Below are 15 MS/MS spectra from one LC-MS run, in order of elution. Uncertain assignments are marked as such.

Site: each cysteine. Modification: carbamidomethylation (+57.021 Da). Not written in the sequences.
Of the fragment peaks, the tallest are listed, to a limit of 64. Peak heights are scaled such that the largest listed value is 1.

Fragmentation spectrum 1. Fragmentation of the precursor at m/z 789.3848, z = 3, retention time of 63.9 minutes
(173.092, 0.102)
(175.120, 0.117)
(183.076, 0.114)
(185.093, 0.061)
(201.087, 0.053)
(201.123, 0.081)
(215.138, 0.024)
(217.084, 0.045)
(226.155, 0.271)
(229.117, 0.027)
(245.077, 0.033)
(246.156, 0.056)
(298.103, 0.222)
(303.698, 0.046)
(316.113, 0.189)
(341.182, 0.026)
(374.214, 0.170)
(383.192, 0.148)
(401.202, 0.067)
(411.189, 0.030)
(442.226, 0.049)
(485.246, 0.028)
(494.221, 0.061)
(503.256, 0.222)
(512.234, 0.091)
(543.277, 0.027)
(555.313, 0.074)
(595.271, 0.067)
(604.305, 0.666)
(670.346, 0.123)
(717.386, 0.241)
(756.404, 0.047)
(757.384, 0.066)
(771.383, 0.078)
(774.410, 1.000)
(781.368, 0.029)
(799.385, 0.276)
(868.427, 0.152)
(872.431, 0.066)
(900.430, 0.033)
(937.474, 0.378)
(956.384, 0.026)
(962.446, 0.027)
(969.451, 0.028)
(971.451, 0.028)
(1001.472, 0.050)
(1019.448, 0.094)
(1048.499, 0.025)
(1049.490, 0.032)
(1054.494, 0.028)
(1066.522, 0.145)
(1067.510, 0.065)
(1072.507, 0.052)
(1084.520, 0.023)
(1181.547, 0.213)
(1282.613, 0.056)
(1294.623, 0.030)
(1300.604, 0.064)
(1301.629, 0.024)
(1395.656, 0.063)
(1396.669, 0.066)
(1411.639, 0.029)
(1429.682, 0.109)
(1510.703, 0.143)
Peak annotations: 175.12 y(1) | 246.16 y(2) | 374.21 y(3) | 503.26 y(4) | 604.31 y(5) | 717.39 y(6) | 774.41 y(7) | 937.47 y(8) | 1066.52 y(9) | 1181.55 y(10) | 1294.62 y(11) | 1395.66 y(12) | 1510.70 y(13) | 868.43 y(15)++ | 201.09 b(2) | 316.11 b(3) | 1072.51 b(10) | 1429.68 b(13) | 485.25 y(4)-H2O | 756.40 y(7)-H2O | 757.38 y(7)-NH3 | 1048.50 y(9)-H2O | 1049.49 y(9)-NH3 | 183.08 b(2)-H2O | 298.10 b(3)-H2O | 411.19 b(4)-H2O | 512.23 b(5)-H2O | 1054.49 b(10)-H2O | 1282.61 b(12)-H2O | 1411.64 b(13)-H2O | 173.09 a(2) | 201.12 DI-CO internal | 215.14 IT internal | 217.08 N[Deamidated]T internal | 226.16 PK internal | 229.12 DI internal | 245.08 DE internal | 341.18 PKN[Deamidated] internal | 401.20 ADIT internal | 442.23 TPKN[Deamidated] internal | 555.31 PKN[Deamidated]TI internal | 1396.67 y(12) 13C
What it could be:
- EADITTPKN[Deamidated]TIDEYGLTEQAR (95%)
PTMs: deamidation on N9
Source protein: Levansucrase (ftf, P11701)
Neutral mass: 2365.133 Da

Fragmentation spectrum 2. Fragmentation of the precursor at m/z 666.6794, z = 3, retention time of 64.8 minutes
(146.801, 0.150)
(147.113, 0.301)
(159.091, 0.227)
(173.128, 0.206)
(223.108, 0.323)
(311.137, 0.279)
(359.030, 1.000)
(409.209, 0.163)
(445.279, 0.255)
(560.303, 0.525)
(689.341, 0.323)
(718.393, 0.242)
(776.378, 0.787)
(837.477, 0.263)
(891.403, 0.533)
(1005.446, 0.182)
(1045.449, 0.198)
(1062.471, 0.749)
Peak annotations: 147.11 y(1) | 445.28 y(4) | 560.30 y(5) | 689.34 y(6) | 776.38 y(7) | 891.40 y(8) | 1005.45 y(9) | 1062.47 y(10) | 837.48 b(7) | 1045.45 y(10)-NH3 | 311.14 FY internal
What it could be:
- IKFYIATVGNN[Deamidated]SEDAQVK (95%)
- IKFYIATVGN[Deamidated]NSEDAQVK (5%)
The doubt is over which residue is modified.
PTMs: deamidation on N11
Source protein: Phosphoglucomutase (IGS65_002860, A0AAX1K4R5)
Neutral mass: 1997.016 Da

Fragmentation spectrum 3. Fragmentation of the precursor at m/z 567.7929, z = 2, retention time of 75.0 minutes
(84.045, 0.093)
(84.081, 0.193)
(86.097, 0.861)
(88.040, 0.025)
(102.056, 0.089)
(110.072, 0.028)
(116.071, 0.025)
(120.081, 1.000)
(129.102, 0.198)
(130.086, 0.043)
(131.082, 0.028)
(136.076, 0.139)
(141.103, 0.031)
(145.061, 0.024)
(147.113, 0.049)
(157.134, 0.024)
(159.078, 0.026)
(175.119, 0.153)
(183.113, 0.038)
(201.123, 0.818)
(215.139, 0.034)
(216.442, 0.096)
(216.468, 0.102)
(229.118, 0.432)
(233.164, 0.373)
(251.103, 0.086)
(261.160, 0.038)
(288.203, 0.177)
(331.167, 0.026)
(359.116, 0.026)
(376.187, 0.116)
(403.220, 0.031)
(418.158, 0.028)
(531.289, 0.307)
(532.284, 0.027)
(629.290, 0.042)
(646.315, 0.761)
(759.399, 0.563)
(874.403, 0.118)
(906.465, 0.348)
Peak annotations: 175.12 y(1) | 288.20 y(2) | 531.29 y(4) | 646.32 y(5) | 759.40 y(6) | 906.47 y(7) | 229.12 b(2) | 376.19 b(3) | 629.29 y(5)-NH3 | 88.04 a(1) | 201.12 a(2) | 233.16 LF-CO internal | 261.16 LF internal | 359.12 N[Deamidated]NE internal | 84.05 E-H2O immonium | 86.10 L/I immonium | 102.06 E immonium | 120.08 F immonium
What it could be:
- DLFIN[Deamidated]NEIR (98%)
PTMs: deamidation on N5
Source protein: Translation initiation factor IF-3 (infC, Q8DV22)
Neutral mass: 1133.571 Da

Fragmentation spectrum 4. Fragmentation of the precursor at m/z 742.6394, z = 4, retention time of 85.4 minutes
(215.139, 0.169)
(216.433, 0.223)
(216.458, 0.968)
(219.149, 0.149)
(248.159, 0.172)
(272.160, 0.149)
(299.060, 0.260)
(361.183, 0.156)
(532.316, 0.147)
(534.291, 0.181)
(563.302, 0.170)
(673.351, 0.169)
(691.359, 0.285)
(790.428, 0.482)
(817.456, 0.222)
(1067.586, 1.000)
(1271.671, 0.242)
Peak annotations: 248.16 y(2) | 563.30 y(5) | 691.36 y(6) | 790.43 y(7) | 532.32 b(5) | 817.46 b(8) | 673.35 y(6)-H2O
What it could be:
- IAPHLVEGIYDNN[Deamidated]KTGGLGNLVQSIDTK (20%)
- IAPHLVEGIYDN[Deamidated]NKTGGLGNLVQSIDTK (20%)
- IAPHLVEGIYDNNKTGGLGN[Deamidated]LVQSIDTK (10%)
- none of these (50%)
Neutral mass: 2966.528 Da

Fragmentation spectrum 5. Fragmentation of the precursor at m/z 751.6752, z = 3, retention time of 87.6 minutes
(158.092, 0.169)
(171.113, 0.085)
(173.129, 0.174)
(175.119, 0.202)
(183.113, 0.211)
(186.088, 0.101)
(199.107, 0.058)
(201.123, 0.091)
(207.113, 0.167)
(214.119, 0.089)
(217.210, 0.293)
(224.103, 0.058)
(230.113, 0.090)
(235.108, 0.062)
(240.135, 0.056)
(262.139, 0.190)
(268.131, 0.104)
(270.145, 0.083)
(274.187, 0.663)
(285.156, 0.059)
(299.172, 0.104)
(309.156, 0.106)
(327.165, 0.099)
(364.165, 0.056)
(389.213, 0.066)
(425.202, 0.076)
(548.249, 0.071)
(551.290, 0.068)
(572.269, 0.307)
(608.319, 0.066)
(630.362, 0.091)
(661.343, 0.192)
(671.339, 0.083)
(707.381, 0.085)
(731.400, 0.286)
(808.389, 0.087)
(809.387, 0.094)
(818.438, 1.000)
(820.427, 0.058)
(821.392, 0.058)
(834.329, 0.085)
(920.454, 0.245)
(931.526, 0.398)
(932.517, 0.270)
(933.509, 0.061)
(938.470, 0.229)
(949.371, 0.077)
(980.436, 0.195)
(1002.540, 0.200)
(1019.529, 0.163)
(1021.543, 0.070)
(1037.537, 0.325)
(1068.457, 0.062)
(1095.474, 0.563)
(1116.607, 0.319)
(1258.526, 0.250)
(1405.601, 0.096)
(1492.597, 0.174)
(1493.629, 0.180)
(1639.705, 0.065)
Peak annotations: 262.14 y(2) | 425.20 y(3) | 572.27 y(4) | 671.34 y(5) | 808.39 y(6) | 980.44 y(8) | 1095.47 y(9) | 1258.53 y(10) | 1405.60 y(11) | 1639.71 y(13) | 201.12 b(2) | 327.17 y(5)-H2O++ | 183.11 b(2)-H2O | 270.15 b(3)-H2O | 173.13 a(2)
What it could be:
- LSSPTQFSFYN[Deamidated]GDHVFYDK (99%)
PTMs: deamidation on N11
Neutral mass: 2252.004 Da

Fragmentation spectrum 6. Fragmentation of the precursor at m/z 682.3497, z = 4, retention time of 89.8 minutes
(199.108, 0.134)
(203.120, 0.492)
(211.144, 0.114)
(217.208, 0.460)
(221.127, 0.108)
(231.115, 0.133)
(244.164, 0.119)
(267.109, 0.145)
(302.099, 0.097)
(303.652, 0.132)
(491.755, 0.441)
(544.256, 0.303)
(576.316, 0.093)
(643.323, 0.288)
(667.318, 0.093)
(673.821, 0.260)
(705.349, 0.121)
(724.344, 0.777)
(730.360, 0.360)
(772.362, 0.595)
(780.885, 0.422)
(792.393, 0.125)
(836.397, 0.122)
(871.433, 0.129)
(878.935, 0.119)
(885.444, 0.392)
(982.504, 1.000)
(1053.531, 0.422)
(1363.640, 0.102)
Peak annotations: 544.26 y(4) | 643.32 y(5) | 772.36 y(6) | 885.44 y(7) | 982.50 y(8) | 491.76 y(8)++ | 1053.53 y(9) | 199.11 b(2) | 667.32 b(13)++ | 724.34 b(14)++ | 780.89 b(15)++ | 878.94 y(15)-NH3++ | 211.14 PL internal | 267.11 HE internal | 302.10 N[Deamidated]GE internal | 576.32 PLEVH internal
What it could be:
- TPN[Deamidated]GELGVLANHENLIAPLEVHEMK (60%)
- TPNGELGVLAN[Deamidated]HENLIAPLEVHEMK (10%)
- TPNGELGVLANHEN[Deamidated]LIAPLEVHEMK (5%)
- none of these (25%)
The doubt is over which residue is modified.
Neutral mass: 2725.370 Da

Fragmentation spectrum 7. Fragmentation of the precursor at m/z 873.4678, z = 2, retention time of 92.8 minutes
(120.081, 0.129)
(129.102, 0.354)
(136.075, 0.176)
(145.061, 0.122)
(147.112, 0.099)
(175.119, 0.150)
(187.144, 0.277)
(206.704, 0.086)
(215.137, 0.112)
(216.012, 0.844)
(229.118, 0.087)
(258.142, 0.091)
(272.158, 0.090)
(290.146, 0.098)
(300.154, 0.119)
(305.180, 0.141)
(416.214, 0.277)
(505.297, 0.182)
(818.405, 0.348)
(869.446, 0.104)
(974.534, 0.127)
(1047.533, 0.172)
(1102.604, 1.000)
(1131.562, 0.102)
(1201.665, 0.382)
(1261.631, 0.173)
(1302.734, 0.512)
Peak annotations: 147.11 y(1) | 305.18 y(3) | 505.30 y(5) | 974.53 y(10) | 1102.60 y(12) | 1201.67 y(13) | 1302.73 y(14) | 129.10 y(1)-H2O | 258.14 TVG internal | 272.16 GIT internal | 300.15 DLA internal
What it could be:
- TGN[Deamidated]GITVGAGDLALSISAK (90%)
PTMs: deamidation on N3
Source protein: Multiple sugar-binding protein (msmE, Q00749)
Neutral mass: 1744.921 Da

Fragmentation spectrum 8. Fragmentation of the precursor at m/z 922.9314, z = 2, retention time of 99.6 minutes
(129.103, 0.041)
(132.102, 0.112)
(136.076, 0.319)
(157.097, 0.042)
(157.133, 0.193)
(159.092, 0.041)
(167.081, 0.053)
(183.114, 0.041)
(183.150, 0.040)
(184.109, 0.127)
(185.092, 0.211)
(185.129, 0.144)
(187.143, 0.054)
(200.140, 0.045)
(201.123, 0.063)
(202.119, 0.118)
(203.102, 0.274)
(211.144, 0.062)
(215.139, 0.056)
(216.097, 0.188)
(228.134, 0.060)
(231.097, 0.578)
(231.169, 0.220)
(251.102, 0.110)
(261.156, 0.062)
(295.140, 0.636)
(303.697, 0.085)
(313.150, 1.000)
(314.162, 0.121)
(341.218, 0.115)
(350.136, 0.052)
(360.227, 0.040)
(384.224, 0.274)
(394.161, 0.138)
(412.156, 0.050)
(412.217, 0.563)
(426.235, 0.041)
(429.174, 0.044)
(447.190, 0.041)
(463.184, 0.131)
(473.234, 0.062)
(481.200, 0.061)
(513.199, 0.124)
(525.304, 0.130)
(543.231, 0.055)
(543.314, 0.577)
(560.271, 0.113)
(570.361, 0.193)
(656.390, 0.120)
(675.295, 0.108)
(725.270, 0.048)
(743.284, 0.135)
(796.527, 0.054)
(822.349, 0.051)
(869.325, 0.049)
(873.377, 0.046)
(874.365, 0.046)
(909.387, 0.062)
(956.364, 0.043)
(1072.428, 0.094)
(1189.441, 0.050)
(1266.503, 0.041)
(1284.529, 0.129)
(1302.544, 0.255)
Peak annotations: 132.10 y(1) | 231.17 y(2) | 543.31 y(5) | 656.39 y(6) | 231.10 b(2) | 394.16 b(3) | 481.20 b(4) | 743.28 b(6) | 1189.44 b(11) | 1302.54 b(12) | 341.22 y(3)-H2O | 525.30 y(5)-H2O | 463.18 b(4)-H2O | 725.27 b(6)-H2O | 869.33 b(8)-H2O | 956.36 b(9)-H2O | 1284.53 b(12)-H2O | 203.10 a(2) | 295.14 PSQ-H2O internal | 313.15 PSQ internal | 350.14 SFD internal | 412.22 NLPS internal | 426.24 TNLP internal | 513.20 YSFD internal | 136.08 Y immonium
What it could be:
- TEYSFDSGSTNLPSQVL (99%)
PTMs: none
Source protein: Foldase protein PrsA (prsA, Q8CVC6)
Neutral mass: 1843.848 Da
Termini: one end was not made by the enzyme

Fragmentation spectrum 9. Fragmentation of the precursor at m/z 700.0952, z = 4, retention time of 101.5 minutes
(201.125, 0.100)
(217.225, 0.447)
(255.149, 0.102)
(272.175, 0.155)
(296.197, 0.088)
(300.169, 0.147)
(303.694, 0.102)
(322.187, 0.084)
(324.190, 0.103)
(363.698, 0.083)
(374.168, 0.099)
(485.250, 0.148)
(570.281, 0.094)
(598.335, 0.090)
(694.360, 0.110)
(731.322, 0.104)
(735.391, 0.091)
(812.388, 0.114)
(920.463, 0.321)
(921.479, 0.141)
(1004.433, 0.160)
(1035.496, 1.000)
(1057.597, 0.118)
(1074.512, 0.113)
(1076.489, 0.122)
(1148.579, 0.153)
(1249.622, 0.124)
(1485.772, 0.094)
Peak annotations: 322.19 y(2) | 485.25 y(3) | 598.34 y(4) | 735.39 y(5) | 920.46 y(7) | 1035.50 y(8) | 1148.58 y(9) | 1249.62 y(10) | 300.17 b(2) | 1076.49 b(10) | 1074.51 y(20)-NH3++ | 272.18 a(2) | 201.13 VT internal | 374.17 TGSQ internal
What it could be:
- WLYLGEDGAAVTGSQTIN[Deamidated]GQHLYFR (90%)
PTMs: deamidation on N18
Source protein: Glucosyltransferase-I (gtfB, P08987)
Neutral mass: 2796.352 Da

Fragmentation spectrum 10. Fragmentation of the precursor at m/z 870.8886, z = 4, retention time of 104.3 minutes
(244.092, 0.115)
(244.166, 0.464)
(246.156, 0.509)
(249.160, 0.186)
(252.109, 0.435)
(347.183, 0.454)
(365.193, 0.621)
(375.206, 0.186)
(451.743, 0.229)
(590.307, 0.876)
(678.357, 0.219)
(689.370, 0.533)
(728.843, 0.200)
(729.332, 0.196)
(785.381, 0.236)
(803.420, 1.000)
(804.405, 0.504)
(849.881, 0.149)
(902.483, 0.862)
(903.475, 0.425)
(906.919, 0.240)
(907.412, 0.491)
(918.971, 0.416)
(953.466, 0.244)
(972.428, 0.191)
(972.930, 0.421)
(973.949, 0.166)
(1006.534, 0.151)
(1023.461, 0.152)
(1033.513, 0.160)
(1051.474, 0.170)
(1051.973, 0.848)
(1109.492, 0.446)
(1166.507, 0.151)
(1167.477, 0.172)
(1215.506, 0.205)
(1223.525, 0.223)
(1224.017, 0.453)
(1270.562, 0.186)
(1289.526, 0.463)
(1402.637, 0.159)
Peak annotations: 246.16 y(2) | 375.21 y(3) | 678.36 y(5) | 728.84 y(13)++ | 785.38 y(14)++ | 907.41 y(16)++ | 972.93 y(17)++ | 1023.46 y(18)++ | 1051.97 y(19)++ | 1109.49 y(20)++ | 1224.02 y(22)++ | 1289.53 y(23)++ | 804.41 b(7) | 903.48 b(8) | 1215.51 y(22)-NH3++ | 1270.56 b(24)-NH3++
What it could be:
- HDLPQVNVMNDDGTMN[Deamidated]ELAGEFAGMDRFEAR (80%)
- none of these (20%)
Neutral mass: 3479.525 Da

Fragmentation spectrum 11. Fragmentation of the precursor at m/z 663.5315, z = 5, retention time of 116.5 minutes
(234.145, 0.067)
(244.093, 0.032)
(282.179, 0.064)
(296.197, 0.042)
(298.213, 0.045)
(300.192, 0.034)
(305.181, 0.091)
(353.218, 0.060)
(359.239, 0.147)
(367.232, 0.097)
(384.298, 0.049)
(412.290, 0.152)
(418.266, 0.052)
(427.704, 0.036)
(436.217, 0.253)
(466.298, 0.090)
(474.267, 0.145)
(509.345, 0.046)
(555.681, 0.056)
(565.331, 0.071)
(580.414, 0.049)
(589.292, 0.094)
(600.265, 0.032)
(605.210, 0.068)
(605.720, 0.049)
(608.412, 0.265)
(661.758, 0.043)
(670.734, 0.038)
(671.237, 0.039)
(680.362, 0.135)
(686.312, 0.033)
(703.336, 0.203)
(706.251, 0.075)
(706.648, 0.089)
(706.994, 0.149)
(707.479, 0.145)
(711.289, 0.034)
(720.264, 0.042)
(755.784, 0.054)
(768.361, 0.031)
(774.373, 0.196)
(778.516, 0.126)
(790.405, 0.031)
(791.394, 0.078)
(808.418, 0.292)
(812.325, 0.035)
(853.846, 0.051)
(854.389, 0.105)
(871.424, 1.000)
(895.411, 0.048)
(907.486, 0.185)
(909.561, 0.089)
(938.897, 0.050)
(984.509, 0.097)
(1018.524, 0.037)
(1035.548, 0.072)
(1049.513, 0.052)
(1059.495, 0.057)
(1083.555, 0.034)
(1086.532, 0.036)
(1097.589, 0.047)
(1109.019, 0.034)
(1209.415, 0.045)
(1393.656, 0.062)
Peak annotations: 359.24 y(3) | 474.27 y(4) | 589.29 y(5) | 703.34 y(6) | 774.37 y(7) | 871.42 y(8) | 436.22 y(8)++ | 984.51 y(9) | 1097.59 y(10) | 895.41 y(16)++ | 412.29 b(4) | 509.35 b(5) | 608.41 b(6) | 707.48 b(7) | 778.52 b(8) | 909.56 b(9) | 1059.50 b(20)++ | 1109.02 b(21)++ | 686.31 y(6)-NH3 | 854.39 y(8)-NH3 | 427.70 y(8)-NH3++ | 282.18 b(3)-NH3 | 296.20 b(6)-NH3++ | 384.30 a(4) | 580.41 a(6) | 367.23 GIPV internal
What it could be:
- KLGIPVVAMVDTNADPDDIDVIIPANDDAIR + a calcium ion in place of two protons (+37.947 Da) (site open) (90%)
Source protein: Small ribosomal subunit protein uS2 (rpsB, Q8DS11)
Neutral mass: 3312.621 Da

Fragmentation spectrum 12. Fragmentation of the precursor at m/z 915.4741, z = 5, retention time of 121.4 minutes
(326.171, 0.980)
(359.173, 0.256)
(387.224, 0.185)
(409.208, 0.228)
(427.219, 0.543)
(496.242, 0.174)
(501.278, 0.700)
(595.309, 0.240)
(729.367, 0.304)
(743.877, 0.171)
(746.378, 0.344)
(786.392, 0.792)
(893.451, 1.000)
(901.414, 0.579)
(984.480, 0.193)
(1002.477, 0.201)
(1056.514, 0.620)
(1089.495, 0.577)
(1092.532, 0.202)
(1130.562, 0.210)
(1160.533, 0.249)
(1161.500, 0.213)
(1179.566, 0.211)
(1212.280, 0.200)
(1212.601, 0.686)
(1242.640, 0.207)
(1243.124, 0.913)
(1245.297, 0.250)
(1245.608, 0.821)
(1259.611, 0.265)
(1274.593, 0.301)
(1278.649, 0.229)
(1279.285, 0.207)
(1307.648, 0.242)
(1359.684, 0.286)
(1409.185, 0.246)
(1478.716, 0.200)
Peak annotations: 746.38 y(6) | 893.45 y(7) | 1056.51 y(8) | 1242.64 y(20)++ | 1409.19 y(23)++ | 1212.28 y(30)+++ | 1245.30 y(31)+++ | 1243.12 b(23)++ | 729.37 y(6)-NH3 | 326.17 LPD internal | 387.22 TSVV internal | 427.22 PDIT internal
What it could be:
- ILPDITSVVVFDTAFHTTMPEVAYRYPLPNKYFTENQVR selected as M+1 (55%)
- none of these (45%)
Neutral mass: 4572.334 Da (M+1 peak)

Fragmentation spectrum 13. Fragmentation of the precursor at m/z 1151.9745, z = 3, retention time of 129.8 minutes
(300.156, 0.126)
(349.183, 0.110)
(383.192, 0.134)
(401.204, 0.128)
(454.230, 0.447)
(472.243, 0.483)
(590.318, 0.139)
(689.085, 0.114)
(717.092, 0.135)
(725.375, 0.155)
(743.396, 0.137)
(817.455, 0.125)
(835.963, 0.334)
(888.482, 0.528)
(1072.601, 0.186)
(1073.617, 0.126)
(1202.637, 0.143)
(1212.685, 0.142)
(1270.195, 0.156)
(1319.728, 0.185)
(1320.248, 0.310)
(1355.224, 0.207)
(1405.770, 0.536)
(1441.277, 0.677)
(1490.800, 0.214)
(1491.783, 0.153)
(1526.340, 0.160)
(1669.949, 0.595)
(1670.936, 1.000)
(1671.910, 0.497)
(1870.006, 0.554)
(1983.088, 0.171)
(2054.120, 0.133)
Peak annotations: 349.18 y(3) | 590.32 y(6) | 817.46 y(8) | 888.48 y(9) | 1072.60 y(11) | 1669.95 y(17) | 1870.01 y(19) | 1983.09 y(20) | 2054.12 y(21) | 1212.69 y(24)++ | 1270.20 y(25)++ | 1319.73 y(26)++ | 1355.22 y(27)++ | 1405.77 y(28)++ | 1441.28 y(29)++ | 1490.80 y(30)++ | 1526.34 y(31)++ | 300.16 b(3) | 401.20 b(4) | 472.24 b(5) | 743.40 b(8) | 383.19 b(4)-H2O | 454.23 b(5)-H2O | 725.38 b(8)-H2O
What it could be:
- GIETAVATAVDELKAIAQ[Deamidated]PVSGKEAIAQVAAVSSR selected as M+2 (90%)
PTMs: deamidation on Q18
Source protein: Chaperonin GroEL (groEL, Q8CWW6)
Neutral mass: 3452.902 Da (M+2 peak)

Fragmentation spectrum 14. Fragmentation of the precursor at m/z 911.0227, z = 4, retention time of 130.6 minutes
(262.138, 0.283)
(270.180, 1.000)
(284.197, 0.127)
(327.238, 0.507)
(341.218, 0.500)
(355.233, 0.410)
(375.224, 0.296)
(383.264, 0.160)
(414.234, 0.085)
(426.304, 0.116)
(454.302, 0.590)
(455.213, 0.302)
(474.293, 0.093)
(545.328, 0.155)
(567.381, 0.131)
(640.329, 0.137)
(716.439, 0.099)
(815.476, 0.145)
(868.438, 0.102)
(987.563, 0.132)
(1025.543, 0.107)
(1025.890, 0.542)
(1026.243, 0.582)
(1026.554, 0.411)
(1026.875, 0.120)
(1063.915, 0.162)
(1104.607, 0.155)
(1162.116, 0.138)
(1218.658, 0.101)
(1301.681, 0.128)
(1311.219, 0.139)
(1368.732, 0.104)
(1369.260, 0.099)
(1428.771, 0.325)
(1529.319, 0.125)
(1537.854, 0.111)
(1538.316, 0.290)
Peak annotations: 262.14 y(2) | 375.22 y(3) | 474.29 y(4) | 545.33 y(5) | 987.56 y(9) | 1428.77 y(14) | 1104.61 y(22)++ | 1162.12 y(23)++ | 1218.66 y(24)++ | 1311.22 y(26)++ | 1537.85 y(30)++ | 1025.54 y(30)+++ | 355.23 b(4) | 454.30 b(5) | 567.38 b(6) | 1529.32 y(30)-NH3++ | 1369.26 b(28)-H2O++ | 327.24 a(4) | 426.30 a(5) | 270.18 GLV internal | 284.20 IGL internal | 383.26 IGLV internal | 414.23 GKLD internal
What it could be:
- AIGLVIPELNGKLDGAAQ[Deamidated]RVPVPTGSVTELVAVLDK (70%)
- AIGLVIPELNGKLDGAAQRVPVPTGSVTELVAVLDK selected as M+1 (10%)
- none of these (20%)
The extra dalton could be deamidation or an isotope peak.
Neutral mass: 3640.062 Da

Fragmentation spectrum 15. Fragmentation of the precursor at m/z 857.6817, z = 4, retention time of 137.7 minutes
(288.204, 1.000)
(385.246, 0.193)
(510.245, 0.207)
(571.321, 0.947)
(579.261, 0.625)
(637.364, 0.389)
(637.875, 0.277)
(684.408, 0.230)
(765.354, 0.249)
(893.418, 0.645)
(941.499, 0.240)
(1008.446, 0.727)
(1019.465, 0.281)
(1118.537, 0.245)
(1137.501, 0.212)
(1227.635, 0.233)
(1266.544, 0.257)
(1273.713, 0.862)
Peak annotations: 579.26 y(5) | 765.35 y(7) | 893.42 y(9) | 1008.45 y(10) | 1137.50 y(11) | 1266.54 y(12) | 385.25 b(4)
What it could be:
- ITVAAPIAVTGESALAGIYYSLEEN[Deamidated]GASVSEESK (60%)
- none of these (40%)
Neutral mass: 3426.698 Da

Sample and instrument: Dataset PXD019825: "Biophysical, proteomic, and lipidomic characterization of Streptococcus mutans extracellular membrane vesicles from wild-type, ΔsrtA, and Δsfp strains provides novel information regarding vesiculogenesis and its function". The sample was prepared from Streptococcus mutans serotype C. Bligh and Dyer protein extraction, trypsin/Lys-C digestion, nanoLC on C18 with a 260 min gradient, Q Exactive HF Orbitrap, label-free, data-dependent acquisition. Recorded for this sample: material: cytoplasmic membrane; medium: Terleckyj defined medium; genotype: sfp deletion. The protease used was trypsin. Acquisition was done on Q Exactive HF.